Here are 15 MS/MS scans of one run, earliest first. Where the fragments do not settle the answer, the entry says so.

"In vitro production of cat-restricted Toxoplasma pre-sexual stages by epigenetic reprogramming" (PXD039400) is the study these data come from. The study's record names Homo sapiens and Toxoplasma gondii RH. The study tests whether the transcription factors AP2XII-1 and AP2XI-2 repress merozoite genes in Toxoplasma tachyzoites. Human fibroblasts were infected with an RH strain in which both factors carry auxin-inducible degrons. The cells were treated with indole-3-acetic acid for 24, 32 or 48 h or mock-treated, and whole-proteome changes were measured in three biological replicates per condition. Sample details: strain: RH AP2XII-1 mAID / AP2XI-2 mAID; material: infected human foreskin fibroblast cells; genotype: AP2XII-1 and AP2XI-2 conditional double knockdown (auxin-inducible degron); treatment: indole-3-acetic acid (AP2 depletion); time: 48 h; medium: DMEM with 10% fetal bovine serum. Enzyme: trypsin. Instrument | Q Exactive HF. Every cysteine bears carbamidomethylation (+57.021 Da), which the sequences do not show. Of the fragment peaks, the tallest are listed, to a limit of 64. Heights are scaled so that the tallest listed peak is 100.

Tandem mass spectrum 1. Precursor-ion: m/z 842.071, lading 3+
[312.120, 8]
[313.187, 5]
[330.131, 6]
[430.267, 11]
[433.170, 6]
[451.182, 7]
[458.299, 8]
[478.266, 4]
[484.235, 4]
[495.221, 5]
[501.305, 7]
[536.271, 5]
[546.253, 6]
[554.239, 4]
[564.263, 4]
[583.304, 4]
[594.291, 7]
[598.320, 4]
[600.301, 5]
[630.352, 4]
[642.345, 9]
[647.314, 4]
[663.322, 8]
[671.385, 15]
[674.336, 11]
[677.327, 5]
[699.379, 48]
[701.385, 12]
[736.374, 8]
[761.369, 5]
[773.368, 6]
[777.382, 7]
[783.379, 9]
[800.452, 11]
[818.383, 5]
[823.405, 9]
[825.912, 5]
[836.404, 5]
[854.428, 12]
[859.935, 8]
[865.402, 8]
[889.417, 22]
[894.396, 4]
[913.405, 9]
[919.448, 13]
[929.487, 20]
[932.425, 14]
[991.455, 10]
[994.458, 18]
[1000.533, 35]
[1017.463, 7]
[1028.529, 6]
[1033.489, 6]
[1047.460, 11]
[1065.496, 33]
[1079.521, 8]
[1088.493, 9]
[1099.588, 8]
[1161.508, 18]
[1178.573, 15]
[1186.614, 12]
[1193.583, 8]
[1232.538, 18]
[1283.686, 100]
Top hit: RGGESIVPGPENVANDGGGSPSDDLK [fairly confident, 90%]
Explained peaks:
699.379,b7
1232.538,y13
1161.508,y12
671.385,a7
932.425,y10
1047.460,y11
674.336,y6
913.405,y19^2
1193.583,b12
594.291,PGPENV internal
818.383,y8
600.301,b6
836.404,prec-17^3
761.369,y7
495.221,PGPEN internal
Likely co-fragmented peptide: EEAAPSVAEVAEAPVSK (2+, m/z 842.43): b3 330.131, y4 430.267, y5 501.305, y7 701.385, y8 800.452, y10 1000.533, y13 1283.686

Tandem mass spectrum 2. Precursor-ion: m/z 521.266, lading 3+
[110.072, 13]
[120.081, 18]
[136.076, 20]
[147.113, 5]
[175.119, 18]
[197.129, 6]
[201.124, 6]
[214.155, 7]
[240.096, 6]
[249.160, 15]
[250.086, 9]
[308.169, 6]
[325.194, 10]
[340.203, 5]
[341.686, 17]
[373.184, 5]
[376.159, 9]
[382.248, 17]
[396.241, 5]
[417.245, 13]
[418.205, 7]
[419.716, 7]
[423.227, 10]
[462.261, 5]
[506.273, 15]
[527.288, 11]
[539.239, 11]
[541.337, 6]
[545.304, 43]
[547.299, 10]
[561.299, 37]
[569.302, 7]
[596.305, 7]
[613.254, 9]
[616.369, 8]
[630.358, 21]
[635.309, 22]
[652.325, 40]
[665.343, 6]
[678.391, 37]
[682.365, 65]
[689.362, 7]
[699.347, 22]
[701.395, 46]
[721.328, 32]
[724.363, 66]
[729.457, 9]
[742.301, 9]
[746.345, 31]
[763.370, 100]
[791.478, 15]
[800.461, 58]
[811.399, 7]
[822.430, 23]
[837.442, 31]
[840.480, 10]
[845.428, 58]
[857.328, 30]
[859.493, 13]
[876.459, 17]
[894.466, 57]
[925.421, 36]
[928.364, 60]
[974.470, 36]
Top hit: QQLAFEYHQLER [confident, 99%]
Explained peaks:
682.365,y5
845.428,y6
545.304,y4
974.470,y7
699.347,b6-18
136.076,immonium Y
120.081,immonium F
175.119,y1
341.686,y5^2
417.245,y3
110.072,immonium H
240.096,b2-17
665.343,y5-17

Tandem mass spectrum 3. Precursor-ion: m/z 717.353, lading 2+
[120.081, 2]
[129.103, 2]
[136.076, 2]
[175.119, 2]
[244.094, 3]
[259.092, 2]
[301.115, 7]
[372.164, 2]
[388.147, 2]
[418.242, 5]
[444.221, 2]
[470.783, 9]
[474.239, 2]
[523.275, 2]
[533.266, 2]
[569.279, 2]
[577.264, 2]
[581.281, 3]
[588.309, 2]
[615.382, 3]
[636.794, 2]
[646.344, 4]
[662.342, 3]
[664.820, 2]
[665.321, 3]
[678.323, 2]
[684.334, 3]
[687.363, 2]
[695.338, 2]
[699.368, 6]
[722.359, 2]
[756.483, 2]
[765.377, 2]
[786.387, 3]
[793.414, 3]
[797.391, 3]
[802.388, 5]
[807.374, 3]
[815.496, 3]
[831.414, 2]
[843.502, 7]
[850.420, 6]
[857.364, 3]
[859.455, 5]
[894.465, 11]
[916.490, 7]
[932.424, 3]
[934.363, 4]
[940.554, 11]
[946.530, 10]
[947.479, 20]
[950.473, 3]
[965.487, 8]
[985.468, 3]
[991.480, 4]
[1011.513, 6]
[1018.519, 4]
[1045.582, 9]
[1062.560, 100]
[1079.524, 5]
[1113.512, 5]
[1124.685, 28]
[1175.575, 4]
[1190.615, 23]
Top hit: DQGAPATFLDGVSR [confident, 99%]
Explained peaks:
1062.560,y10
1190.615,y12
947.479,y9-18
894.465,y8
965.487,y9
301.115,b3
418.242,y4
646.344,y6
793.414,y7
244.094,b2
175.119,y1
120.081,immonium F
533.266,y5
523.275,y10-17^2

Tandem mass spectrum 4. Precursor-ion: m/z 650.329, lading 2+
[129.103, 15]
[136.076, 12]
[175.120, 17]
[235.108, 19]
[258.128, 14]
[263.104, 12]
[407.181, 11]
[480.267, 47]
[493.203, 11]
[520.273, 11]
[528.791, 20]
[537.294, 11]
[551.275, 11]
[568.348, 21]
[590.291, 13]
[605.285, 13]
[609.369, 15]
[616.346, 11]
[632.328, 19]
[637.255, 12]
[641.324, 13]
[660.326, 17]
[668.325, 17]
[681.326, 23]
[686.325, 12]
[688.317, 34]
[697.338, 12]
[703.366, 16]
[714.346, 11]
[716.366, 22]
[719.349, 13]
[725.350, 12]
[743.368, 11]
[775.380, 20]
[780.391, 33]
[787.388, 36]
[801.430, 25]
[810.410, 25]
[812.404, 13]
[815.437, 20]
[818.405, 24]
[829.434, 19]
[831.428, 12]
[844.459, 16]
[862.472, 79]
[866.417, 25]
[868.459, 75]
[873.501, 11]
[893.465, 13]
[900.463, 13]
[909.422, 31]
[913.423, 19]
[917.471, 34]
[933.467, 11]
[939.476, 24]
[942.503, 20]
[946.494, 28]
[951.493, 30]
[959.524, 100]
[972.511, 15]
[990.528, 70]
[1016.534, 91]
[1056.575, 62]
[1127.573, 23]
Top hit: NAVM(ox)CVYSIVK [tentative, 60%]
Explained peaks:
868.459,y7
951.493,y8-64
129.103,y1-18
609.369,y5
641.324,prec-18^2
136.076,immonium Y

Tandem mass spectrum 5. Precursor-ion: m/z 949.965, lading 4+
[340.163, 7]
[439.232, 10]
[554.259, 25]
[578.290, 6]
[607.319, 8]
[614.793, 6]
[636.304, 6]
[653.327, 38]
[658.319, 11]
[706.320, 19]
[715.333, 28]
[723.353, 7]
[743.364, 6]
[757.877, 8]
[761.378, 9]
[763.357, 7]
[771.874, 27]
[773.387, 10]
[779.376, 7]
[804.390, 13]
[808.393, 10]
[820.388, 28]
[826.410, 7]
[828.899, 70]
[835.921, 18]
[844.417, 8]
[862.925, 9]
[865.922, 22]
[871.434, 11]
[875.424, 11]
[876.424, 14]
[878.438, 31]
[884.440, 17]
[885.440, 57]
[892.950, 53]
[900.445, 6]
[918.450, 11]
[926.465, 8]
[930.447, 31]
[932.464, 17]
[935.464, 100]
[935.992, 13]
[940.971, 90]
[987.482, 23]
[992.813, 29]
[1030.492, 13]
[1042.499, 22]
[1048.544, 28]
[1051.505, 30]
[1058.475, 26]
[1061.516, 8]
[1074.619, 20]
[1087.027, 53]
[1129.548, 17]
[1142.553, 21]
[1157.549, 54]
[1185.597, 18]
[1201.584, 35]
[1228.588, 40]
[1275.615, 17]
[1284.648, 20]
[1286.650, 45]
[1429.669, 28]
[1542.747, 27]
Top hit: VDPNGAVPAPGATTFTQAELENACVTHIGPGGSGNYVK [fairly confident, 90%]
Explained peaks:
935.464,y10
1087.027,y21^2
1286.650,y13
653.327,b7
1201.584,y23^2
930.447,y18^2
878.438,y9
1051.505,y20^2
992.813,y29^3
1048.544,y11
554.259,b6
865.922,y17^2
1042.499,y20-18^2
1142.553,y22-17^2
1185.597,y12
804.390,b9-17
658.319,y19^3
439.232,PNGAV internal
773.387,y15^2
340.163,PNGA internal
636.304,b7-17

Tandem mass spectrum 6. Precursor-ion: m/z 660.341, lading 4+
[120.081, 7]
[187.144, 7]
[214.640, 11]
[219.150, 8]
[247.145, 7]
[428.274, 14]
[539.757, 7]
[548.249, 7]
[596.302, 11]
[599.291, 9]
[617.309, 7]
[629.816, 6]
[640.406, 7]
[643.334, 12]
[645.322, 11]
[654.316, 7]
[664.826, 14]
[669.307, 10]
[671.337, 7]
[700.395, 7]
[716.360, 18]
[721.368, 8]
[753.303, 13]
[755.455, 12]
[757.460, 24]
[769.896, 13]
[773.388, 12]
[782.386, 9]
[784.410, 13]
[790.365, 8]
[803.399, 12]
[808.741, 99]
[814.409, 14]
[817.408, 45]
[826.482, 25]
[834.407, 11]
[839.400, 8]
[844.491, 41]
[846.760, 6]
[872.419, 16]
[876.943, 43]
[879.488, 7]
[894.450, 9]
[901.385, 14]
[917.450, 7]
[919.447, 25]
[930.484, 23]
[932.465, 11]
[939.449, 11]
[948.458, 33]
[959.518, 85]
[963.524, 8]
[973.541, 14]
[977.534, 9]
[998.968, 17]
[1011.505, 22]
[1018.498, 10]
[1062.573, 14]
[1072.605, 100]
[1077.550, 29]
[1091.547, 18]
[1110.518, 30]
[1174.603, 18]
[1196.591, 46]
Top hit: TLGGRPEQTAWLHLGYWEDPRR [fairly confident, 90%]
Explained peaks:
808.741,y20^3
1077.550,y17^2
1011.505,b10
428.274,y3
814.409,y12^2
664.826,y10^2
643.334,y15^3
214.640,y3^2
596.302,y9^2
721.368,y11^2
539.757,y8^2
187.144,a2

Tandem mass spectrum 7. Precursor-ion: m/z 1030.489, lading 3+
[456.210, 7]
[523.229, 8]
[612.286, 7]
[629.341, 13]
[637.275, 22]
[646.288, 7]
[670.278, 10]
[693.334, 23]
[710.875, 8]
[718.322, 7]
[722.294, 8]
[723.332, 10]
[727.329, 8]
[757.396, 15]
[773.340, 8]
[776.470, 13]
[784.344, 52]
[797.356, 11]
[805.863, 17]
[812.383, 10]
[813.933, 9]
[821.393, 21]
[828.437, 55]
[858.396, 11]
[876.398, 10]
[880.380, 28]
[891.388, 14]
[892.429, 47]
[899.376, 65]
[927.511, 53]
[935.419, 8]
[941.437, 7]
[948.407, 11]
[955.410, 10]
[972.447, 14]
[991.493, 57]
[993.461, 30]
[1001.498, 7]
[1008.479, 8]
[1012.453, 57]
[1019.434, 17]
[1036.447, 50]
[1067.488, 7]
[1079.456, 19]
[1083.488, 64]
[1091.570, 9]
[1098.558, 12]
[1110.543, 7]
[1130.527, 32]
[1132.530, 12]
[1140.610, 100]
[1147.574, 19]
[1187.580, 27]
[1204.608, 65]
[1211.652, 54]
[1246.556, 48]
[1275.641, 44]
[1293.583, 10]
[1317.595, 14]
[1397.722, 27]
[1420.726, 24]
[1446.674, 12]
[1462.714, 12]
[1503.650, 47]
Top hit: QQQM(ox)AGGQHNFGGLGTWAGGVVAQGLSGM(ox)GR [fairly confident, 90%]
Explained peaks:
1140.610,y13-64
1204.608,y13
991.493,y10
1211.652,y14-64
892.429,y9
1275.641,y14
1187.580,y13-17
1397.722,y15-64
693.334,y7
821.393,y8
805.863,b16-18^2
757.396,y8-64
670.278,b13-18^2
523.229,y5

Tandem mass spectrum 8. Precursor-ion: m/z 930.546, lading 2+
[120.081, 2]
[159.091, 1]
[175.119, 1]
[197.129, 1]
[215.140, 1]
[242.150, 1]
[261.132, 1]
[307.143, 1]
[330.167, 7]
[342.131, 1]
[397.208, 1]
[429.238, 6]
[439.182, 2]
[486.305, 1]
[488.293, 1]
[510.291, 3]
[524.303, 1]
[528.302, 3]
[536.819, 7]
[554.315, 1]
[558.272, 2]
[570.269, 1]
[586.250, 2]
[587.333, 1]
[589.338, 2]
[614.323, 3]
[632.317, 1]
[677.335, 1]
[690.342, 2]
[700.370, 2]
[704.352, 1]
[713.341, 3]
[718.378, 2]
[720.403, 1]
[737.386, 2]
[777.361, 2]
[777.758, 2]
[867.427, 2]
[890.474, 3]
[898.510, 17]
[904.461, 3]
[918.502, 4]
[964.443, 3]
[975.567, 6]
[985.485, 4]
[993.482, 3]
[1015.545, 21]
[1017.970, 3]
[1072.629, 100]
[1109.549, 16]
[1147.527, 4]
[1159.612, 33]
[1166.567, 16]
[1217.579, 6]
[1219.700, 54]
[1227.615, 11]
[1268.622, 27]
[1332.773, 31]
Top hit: TIDVVIFPPALHAPLTR [confident, 99%]
Explained peaks:
1072.629,y10
1219.700,y11
1332.773,y12
330.167,b3
536.819,y10^2
975.567,y9
429.238,b4
510.291,b5-18
528.302,b5
120.081,immonium F
215.140,b2
175.119,y1
488.293,y9^2
486.305,y4
197.129,b2-18
587.333,PPALHA internal

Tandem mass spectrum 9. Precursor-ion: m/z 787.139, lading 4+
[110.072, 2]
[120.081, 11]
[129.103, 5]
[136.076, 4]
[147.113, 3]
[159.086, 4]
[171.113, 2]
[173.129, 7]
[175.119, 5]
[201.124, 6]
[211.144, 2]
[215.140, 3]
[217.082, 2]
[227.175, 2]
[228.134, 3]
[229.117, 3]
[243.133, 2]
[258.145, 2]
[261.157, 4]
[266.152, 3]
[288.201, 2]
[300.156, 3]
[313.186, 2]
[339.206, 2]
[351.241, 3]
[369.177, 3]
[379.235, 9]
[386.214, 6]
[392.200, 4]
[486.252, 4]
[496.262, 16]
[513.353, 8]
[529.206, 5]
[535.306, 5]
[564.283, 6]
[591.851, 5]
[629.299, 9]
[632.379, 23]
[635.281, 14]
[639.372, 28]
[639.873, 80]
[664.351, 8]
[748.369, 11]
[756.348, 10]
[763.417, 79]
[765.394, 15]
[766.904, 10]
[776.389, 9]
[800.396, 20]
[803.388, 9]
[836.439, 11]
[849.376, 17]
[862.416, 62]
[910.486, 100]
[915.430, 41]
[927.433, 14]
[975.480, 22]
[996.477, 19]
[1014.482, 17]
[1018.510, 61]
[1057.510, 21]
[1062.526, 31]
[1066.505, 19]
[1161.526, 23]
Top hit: TVPPALPGVMFLSGGQSEEDASLNLNEMNK [fairly confident, 90%]
Explained peaks:
862.416,y7
1062.526,y9
975.480,y8
635.281,y5
120.081,immonium F
748.369,y6
173.129,a2
201.124,b2
129.103,y1-18
261.157,y2
392.200,y3
147.113,y1

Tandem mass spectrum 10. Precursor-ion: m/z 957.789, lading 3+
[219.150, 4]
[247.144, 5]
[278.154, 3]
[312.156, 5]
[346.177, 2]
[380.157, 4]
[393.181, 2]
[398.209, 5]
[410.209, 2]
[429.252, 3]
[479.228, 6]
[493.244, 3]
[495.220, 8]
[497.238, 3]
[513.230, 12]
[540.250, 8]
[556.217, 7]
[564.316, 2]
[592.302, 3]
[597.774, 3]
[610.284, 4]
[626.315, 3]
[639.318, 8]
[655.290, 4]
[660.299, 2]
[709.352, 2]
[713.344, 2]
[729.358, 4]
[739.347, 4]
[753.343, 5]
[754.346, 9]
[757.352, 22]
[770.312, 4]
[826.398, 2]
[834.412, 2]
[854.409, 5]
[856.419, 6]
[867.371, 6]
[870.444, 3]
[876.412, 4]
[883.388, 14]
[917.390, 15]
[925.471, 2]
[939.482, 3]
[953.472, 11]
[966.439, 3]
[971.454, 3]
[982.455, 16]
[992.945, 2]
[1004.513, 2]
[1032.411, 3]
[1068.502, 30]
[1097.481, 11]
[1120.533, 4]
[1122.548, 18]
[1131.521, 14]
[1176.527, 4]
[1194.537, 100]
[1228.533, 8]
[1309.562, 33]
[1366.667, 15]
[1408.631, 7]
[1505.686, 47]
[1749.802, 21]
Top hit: VFYSLPDGKDPFPVDPDVEDVFDMK [confident, 99%]
Explained peaks:
1194.537,y10
1505.686,y13
1309.562,y11
1749.802,y15
1122.548,b10
982.455,y8
1366.667,b12
1131.521,y20^2
883.388,y7
513.230,PDGKD internal
1097.481,y9
754.346,y6
540.250,y4
639.318,y5
1408.631,y12
479.228,b4-18
312.156,PVD internal
247.144,b2
753.343,y13^2
219.150,a2
610.284,PDGKDP internal
1176.527,y10-18
655.290,y11^2
597.774,y10^2
278.154,y2
497.238,b4
393.181,y3
410.209,b3

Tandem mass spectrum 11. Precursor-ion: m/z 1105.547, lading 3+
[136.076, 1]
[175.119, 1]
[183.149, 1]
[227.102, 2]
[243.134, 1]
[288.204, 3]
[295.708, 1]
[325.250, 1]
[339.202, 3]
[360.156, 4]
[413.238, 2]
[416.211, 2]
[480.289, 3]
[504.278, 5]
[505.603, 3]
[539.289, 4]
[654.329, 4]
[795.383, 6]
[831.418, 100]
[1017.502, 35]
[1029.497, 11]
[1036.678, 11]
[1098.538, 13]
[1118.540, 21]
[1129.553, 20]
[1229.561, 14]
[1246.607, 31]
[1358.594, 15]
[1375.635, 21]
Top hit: AELLASMNPLQPFDPTTLEQTWPTESELR [fairly confident, 90%]
Explained peaks:
831.418,y7
1017.502,y8
1246.607,y10
1118.540,y9
1375.635,y11
1129.553,y19-17^2
1229.561,y10-17
795.383,y13^2
504.278,y4
360.156,PFD internal
339.202,PLQ internal
288.204,y2
480.289,b5-18
413.238,PTTL internal
416.211,y7^2
243.134,EL internal
175.119,y1

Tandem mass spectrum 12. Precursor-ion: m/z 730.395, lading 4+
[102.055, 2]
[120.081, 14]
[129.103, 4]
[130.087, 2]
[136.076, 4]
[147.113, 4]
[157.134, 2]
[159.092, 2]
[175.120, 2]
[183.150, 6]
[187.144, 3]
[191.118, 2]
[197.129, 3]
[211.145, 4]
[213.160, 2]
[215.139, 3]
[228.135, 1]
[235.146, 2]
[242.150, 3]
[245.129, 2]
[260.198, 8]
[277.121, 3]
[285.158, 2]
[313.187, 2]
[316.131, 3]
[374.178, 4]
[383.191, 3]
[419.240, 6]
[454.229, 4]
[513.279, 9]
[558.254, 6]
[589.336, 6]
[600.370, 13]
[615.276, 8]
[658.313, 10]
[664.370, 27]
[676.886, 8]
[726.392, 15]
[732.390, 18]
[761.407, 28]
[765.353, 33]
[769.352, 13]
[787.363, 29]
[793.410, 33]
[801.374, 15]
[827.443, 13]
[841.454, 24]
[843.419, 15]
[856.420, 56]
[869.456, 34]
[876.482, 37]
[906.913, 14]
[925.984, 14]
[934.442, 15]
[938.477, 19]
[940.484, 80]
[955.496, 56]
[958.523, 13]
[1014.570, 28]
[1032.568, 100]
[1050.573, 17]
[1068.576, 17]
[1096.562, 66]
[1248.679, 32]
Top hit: LQGPSPFEVLLSEAGGQRPYFSNALLK [fairly confident, 90%]
Explained peaks:
856.420,b8
955.496,b9
869.456,y16^2
761.407,y14^2
938.477,b9-17
1050.573,b10-18
1068.576,b10
925.984,y17^2
120.081,immonium F
260.198,y2
558.254,PSPFE internal
136.076,immonium Y
147.113,y1
129.103,y1-18
242.150,b2
187.144,y3^2
130.087,y1-17
102.055,immonium E

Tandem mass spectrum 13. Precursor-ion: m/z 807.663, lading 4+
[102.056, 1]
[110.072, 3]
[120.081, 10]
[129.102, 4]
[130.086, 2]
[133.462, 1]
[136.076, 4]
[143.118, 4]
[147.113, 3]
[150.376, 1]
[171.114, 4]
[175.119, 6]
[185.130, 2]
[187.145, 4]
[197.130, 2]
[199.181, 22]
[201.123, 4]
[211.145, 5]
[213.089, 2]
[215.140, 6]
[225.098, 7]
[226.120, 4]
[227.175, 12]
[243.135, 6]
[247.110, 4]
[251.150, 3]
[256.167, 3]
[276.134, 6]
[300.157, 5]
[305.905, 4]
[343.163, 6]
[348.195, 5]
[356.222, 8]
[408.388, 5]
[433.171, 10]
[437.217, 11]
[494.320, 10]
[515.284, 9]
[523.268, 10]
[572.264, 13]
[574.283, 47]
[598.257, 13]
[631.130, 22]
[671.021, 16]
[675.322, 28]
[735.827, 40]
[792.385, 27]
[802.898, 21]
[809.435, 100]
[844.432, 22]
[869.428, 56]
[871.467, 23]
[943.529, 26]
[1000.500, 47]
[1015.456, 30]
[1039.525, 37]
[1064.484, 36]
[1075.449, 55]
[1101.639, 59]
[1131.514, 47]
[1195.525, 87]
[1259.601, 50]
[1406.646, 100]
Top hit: LLEVNLLHSPQVAETIFQMEM(ox)LTHFDR [fairly confident, 85%]
Explained peaks:
1406.646,y11-64
1195.525,y9
574.283,y4
735.827,y11^2
1064.484,y8
675.322,y5
792.385,y12^2
199.181,a2
598.257,y9^2
227.175,b2
437.217,y3
120.081,immonium F
356.222,b3
175.119,y1
343.163,EVN internal
300.157,VAE internal
110.072,immonium H
102.056,immonium E

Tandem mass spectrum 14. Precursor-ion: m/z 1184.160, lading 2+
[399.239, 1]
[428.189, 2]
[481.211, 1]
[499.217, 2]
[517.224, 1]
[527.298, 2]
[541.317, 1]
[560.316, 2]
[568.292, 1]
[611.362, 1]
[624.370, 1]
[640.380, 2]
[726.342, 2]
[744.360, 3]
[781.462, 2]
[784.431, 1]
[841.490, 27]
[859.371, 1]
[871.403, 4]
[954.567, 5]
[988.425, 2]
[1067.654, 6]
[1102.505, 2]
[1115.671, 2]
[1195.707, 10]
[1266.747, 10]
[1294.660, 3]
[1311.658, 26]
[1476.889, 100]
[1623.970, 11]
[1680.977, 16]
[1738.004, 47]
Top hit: SASEAALGGFPLAQLLPALAQSVR [fairly confident, 90%]
Explained peaks:
1476.889,y14
1738.004,y17
841.490,y8
1680.977,y16
1623.970,y15
1266.747,y12
1195.707,y11
1067.654,y10
954.567,y9
744.360,b9
726.342,b9-18
499.217,b6-18
560.316,y5
517.224,b6

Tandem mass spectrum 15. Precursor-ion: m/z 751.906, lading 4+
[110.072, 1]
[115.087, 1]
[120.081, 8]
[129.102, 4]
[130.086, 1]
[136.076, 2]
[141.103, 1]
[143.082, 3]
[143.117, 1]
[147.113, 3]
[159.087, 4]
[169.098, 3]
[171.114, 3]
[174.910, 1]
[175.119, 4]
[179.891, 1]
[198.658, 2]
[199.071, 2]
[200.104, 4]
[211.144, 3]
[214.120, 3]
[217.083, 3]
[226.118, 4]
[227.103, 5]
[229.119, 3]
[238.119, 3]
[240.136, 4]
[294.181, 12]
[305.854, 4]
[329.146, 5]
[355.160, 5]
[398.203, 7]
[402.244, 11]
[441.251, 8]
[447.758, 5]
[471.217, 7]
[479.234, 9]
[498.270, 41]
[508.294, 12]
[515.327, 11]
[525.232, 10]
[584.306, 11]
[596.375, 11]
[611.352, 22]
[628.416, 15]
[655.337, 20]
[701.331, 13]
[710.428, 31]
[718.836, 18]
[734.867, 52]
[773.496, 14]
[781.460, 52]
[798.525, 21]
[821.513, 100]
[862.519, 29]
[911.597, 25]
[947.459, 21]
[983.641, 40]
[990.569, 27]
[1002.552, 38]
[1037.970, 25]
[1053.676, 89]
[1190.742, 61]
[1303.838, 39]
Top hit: AAAQEALASSTSCDPAAVLHAALGLLLVQR [confident, 99%]
Explained peaks:
821.513,y16^2
1053.676,y10
1190.742,y11
1303.838,y12
1002.552,y19^2
911.597,y8
798.525,y7
655.337,b7
628.416,y5
402.244,y3
515.327,y4
525.232,b6-17
471.217,b5
355.160,DPAA internal
329.146,AQE internal
200.104,AQ internal
240.136,PAA internal
175.119,y1
214.120,b3
171.114,AV internal
169.098,PA internal
143.082,b2
110.072,immonium H
141.103,PA-28 internal
143.117,AV-28 internal
115.087,a2